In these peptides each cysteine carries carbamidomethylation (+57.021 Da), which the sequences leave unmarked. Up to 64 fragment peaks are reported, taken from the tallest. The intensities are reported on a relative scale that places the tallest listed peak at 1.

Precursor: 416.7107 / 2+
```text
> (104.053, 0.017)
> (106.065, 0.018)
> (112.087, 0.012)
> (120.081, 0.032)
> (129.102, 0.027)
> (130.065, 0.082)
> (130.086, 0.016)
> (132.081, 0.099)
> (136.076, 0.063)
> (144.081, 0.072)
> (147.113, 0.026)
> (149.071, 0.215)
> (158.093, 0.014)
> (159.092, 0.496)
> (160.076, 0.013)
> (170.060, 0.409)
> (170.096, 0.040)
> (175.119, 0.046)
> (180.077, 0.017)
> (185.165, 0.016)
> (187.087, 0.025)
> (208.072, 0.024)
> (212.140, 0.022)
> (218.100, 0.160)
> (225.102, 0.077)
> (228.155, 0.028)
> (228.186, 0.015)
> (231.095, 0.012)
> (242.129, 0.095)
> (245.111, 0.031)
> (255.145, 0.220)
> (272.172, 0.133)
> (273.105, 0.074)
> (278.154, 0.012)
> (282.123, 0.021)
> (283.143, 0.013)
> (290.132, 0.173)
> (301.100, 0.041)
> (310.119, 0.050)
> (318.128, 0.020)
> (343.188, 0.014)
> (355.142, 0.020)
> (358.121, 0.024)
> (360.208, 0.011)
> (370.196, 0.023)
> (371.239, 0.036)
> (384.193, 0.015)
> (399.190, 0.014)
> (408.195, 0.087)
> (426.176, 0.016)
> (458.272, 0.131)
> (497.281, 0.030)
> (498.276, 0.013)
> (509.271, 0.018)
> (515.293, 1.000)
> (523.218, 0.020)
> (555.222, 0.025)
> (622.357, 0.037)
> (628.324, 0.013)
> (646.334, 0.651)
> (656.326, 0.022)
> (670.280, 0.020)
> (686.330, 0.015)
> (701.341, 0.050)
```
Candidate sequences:
1) WMGSVPR (confident, 99%)
Modifications: none | Calculated mass: 831.4061 Da | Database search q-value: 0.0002 | Source protein: FAM3 metabolism regulating signaling molecule D (FAM3D, A0A3Q2HVV7) | Organism: Equus caballus | Precursor neutral mass: 831.407 Da | Order not fixed by the main ion series: none
Annotation:
| m/z | ion |
|---|---|
| 175.119 | y1 +R |
| 272.172 | y2 +P |
| 371.239 | y3 +V |
| 458.272 | y4 +S |
| 515.293 | y5 +G |
| 646.334 | y6 +M |
| 318.128 | b2 +WM |
| 158.093 | y1-NH3 |
| 255.145 | y2-NH3 |
| 497.281 | y5-H2O |
| 628.324 | y6-H2O |
| 290.132 | a2 |
| 408.195 | p-NH3 2+ |
| 104.053 | M immonium |
| 112.087 | R-NH3 immonium |
| 159.092 | W immonium |

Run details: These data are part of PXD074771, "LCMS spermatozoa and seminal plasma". The sample was obtained from Equus caballus. Conditions of this sample: material: seminal plasma. The peptides come from proteins digested with trypsin. The fragmentation method was HCD, and the measurements were made on Q Exactive HF.